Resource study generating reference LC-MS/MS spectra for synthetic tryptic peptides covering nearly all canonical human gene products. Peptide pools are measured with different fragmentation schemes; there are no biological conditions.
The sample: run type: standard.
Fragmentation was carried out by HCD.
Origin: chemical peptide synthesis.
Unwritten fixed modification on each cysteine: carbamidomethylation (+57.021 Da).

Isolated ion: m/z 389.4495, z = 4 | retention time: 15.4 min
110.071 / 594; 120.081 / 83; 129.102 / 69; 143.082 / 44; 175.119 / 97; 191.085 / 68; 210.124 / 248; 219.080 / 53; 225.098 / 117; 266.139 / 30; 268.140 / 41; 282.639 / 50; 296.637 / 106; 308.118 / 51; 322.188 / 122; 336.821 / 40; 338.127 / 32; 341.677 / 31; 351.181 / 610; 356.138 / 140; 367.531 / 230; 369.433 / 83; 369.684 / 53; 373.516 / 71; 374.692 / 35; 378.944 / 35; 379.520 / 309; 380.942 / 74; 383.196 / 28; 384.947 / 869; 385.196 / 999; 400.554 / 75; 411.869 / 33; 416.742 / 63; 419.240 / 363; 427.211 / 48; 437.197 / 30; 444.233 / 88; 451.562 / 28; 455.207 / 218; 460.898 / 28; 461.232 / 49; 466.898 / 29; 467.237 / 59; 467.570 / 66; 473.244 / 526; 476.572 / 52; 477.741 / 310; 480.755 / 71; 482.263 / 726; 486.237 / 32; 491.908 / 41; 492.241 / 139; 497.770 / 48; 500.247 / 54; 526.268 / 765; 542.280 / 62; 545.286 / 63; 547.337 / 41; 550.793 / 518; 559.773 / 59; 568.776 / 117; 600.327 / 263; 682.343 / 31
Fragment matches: [(175.12, "y1"), (322.19, "y2"), (419.24, "y3"), (210.12, "y3^2"), (547.34, "y4"), (416.74, "y6^2"), (482.26, "y7^2"), (550.79, "y8^2"), (367.53, "y8^3"), (600.33, "y9^2"), (400.55, "y9^3"), (444.23, "y10^3"), (473.24, "y11^3"), (225.10, "b2"), (356.14, "b3"), (455.21, "b4"), (296.64, "b5^2"), (336.82, "b8^3"), (568.78, "b9^2"), (379.52, "b9^3"), (411.87, "b10^3"), (460.90, "b11^3"), (542.28, "y8-NH3^2"), (338.13, "b3-H2O"), (437.20, "b4-H2O"), (559.77, "b9-H2O^2"), (427.21, "a4"), (384.95, "parent-H2O^4"), (385.20, "parent-NH3^4"), (191.09, "internal-SM-CO"), (219.08, "internal-SM"), (545.29, "internal-MREK"), (110.07, "imm. H"), (120.08, "imm. F")]
Sequences that fit:
1. HSMVHMREKPFR 99%
Modified residues: none | Calculated mass: 1553.7708 Da